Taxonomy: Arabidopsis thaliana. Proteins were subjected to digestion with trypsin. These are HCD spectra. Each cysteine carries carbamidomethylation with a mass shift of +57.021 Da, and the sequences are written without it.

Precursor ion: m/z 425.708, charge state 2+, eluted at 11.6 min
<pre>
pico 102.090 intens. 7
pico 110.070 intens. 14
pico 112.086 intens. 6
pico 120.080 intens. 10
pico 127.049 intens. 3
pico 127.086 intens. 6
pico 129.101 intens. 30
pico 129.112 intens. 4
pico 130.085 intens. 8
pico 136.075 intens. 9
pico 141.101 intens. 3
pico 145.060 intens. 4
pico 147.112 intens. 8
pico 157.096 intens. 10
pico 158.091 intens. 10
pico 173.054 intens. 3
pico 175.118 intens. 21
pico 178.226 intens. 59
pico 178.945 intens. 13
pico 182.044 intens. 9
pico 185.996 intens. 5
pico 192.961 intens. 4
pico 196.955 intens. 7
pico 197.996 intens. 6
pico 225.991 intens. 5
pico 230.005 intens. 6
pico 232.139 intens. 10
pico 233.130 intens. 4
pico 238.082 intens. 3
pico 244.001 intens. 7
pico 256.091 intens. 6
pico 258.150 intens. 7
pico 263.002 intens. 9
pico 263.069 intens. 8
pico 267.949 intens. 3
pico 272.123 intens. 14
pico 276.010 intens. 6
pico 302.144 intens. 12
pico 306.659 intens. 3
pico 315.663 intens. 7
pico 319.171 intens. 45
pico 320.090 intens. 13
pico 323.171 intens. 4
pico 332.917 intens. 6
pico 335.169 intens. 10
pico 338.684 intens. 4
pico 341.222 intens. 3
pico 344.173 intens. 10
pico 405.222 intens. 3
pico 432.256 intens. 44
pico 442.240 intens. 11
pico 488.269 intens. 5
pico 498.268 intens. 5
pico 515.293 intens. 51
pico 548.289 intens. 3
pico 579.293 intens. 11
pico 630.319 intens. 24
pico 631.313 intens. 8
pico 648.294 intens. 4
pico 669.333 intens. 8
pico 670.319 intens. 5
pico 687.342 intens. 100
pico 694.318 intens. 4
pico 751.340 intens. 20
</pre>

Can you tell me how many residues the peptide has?
Number of residues: 8.

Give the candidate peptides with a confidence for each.
VGDM(ox)ISGR (99%)

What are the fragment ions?
y7-CH4SO: 687.342
y5-CH4SO: 515.293
y3: 319.171
y4: 432.256
a2: 129.101
y6-CH4SO: 630.319
y1: 175.118
y7: 751.340
b3: 272.123
GDM(ox) internal: 320.090
y3-NH3: 302.144
y5: 579.293
y1-NH3: 158.091
b2: 157.096
y2: 232.139
R-NH3 immonium: 112.086
y6: 694.318
R immonium: 129.112

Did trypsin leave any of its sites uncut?
No, none.

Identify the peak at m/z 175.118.
Identity of m/z 175.118: y1 - the last residue (R), charge 1+.

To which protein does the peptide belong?
rRNA biogenesis protein RRP5 (RRP5, F4J8K6), residues 1458 to 1465; number of other genes with the same peptide: 4.

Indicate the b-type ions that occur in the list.
b2 and b3.